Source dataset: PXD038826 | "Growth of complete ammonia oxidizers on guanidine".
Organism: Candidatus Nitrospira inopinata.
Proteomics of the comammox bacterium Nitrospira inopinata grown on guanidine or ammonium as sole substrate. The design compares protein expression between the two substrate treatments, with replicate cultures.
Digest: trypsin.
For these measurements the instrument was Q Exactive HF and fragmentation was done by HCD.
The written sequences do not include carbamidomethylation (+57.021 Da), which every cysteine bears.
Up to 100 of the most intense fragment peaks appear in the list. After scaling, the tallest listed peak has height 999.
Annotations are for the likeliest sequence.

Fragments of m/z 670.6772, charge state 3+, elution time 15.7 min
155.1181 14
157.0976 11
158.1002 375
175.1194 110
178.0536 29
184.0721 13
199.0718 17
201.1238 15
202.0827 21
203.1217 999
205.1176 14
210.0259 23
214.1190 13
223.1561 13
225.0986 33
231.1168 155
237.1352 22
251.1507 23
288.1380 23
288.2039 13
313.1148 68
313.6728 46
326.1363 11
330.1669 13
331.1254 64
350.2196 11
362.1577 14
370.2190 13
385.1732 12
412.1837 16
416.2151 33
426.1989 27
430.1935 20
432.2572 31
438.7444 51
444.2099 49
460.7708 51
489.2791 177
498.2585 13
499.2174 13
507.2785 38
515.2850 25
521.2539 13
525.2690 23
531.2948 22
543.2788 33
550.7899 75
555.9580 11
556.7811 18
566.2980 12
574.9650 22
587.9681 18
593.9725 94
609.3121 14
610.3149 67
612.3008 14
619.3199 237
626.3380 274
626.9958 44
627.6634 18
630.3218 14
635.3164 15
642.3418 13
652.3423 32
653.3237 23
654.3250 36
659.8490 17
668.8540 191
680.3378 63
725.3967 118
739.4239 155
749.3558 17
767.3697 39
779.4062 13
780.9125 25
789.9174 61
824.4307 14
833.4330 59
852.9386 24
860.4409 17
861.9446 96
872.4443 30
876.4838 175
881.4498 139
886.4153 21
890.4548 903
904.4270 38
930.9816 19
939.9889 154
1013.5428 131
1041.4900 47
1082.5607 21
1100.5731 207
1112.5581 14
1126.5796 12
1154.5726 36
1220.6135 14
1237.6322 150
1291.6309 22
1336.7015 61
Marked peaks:
175.1194	y1+ +R
288.2039	y2+ +I
432.2572	y4+ +GS
489.2791	y5+ +G
626.3380	y6+ +H
313.6728	y6++
739.4239	y7+ +L
370.2190	y7++
876.4838	y8+ +H
438.7444	y8++
1013.5428	y9+ +H
507.2785	y9++
1100.5731	y10+ +S
550.7899	y10++
1237.6322	y11+ +H
619.3199	y11++
1336.7015	y12+ +V
668.8540	y12++
725.3967	y13++ +I
789.9174	y14++ +E
833.4330	y15++ +S
861.9446	y16++ +G
574.9650	y16+++
890.4548	y17++ +G
593.9725	y17+++
939.9889	y18++ +V
626.9958	y18+++
231.1168	b2+ +MV
288.1380	b3+ +G
609.3121	y6-NH3+
1082.5607	y10-H2O+
1220.6135	y11-NH3+
610.3149	y11-H2O++
659.8490	y12-H2O++
780.9125	y14-H2O++
824.4307	y15-H2O++
852.9386	y16-H2O++
881.4498	y17-H2O++
930.9816	y18-H2O++
203.1217	a2+
157.0976	internal VG
184.0721	internal GGS-H2O
201.1238	internal SI
202.0827	internal GGS
214.1190	internal VGG
223.1561	internal HL-CO
225.0986	internal HS
237.1352	internal VH
251.1507	internal HL
330.1669	internal SEI
331.1254	internal GGSE
350.2196	internal IVH
362.1577	internal HSH
499.2174	internal HSHH
525.2690	internal HHLH
Proposed peptide: MVGGSEIVHSHHLHGGSIR (0.99)
Calculated monoisotopic mass: 2009.0014 Da | Error: +4.2 ppm | Share of listed intensity explained: 79% | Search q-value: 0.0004 | Source protein: Plastocyanin-like domain-containing protein (NITINOP_0723, A0A0S4KVS0) | Position in protein: 399-417